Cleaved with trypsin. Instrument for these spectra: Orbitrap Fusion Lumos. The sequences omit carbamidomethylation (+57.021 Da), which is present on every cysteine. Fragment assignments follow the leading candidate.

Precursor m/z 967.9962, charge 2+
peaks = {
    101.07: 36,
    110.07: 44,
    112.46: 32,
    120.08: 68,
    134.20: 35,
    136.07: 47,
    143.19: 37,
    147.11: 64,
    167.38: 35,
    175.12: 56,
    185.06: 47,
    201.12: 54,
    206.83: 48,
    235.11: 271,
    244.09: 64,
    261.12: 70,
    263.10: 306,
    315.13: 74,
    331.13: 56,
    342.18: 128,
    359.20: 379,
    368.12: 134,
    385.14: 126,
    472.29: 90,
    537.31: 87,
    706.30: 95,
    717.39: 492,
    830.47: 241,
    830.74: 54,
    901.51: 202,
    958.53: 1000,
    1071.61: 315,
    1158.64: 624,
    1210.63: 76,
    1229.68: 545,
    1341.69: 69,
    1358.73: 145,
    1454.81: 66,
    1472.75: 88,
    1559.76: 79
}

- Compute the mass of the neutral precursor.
  The expression (m/z − 1.00728) × 2 evaluates to 1933.978 Da.

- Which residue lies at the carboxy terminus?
  R, that is, arginine.

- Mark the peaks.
  175.12 -> y1; 359.20 -> y3; 717.39 -> y7; 830.47 -> y8; 901.51 -> y9; 958.53 -> y10; 1071.61 -> y11; 1158.64 -> y12; 1229.68 -> y13; 1358.73 -> y14; 1472.75 -> y15; 263.10 -> b2; 706.30 -> b6; 342.18 -> y3-NH3; 1341.69 -> y14-NH3; 1559.76 -> b16-NH3; 235.11 -> a2; 201.12 -> LS internal; 244.09 -> NE internal; 315.13 -> NEA internal; 331.13 -> SNE internal; 120.08 -> immonium F

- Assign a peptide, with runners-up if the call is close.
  {"DFLSNEASLGAIGTSLPSR": "very high"}